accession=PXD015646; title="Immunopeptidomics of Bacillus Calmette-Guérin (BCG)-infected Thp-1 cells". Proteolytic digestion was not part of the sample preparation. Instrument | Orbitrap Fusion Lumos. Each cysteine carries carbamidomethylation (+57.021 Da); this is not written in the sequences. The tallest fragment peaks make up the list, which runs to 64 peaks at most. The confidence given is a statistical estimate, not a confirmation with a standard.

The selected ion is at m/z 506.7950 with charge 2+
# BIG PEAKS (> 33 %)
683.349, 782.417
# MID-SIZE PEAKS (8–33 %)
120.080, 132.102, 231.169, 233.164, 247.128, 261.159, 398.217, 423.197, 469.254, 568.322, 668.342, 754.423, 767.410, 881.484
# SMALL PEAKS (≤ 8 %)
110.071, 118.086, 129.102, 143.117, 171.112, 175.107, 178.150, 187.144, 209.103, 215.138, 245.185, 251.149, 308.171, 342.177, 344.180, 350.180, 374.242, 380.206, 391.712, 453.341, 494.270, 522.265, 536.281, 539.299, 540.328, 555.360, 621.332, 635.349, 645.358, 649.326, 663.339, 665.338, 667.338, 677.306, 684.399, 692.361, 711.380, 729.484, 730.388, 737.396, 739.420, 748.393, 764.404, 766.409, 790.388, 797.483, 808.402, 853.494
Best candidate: FLHAVDVVL [high]
Mods: none
Calculated monoisotopic mass: 1011.5753 Da
Precursor error: +0.1 ppm
Protein: Butyrophilin subfamily 2 member A1 (BTN2A1, Q7KYR7)
Location: 324-332
Stretches of unproven order: F1-L2
Assignments: 110.071 = imm(H), 120.080 = imm(F), 132.102 = y1+, 143.117 = int. AV-CO, 171.112 = int. AV, 209.103 = int. HA, 231.169 = y2+, 233.164 = a2+, 251.149 = int. LH, 261.159 = b2+, 308.171 = int. HAV, 342.177 = b6++, 380.206 = b3-H2O+, 391.712 = b7++, 398.217 = b3+, 423.197 = int. HAVD, 469.254 = b4+, 540.328 = a5+, 568.322 = b5+, 665.338 = b6-H2O+, 683.349 = b6+, 754.423 = a7+, 764.404 = b7-H2O+, 782.417 = b7+, 853.494 = a8+, 881.484 = b8+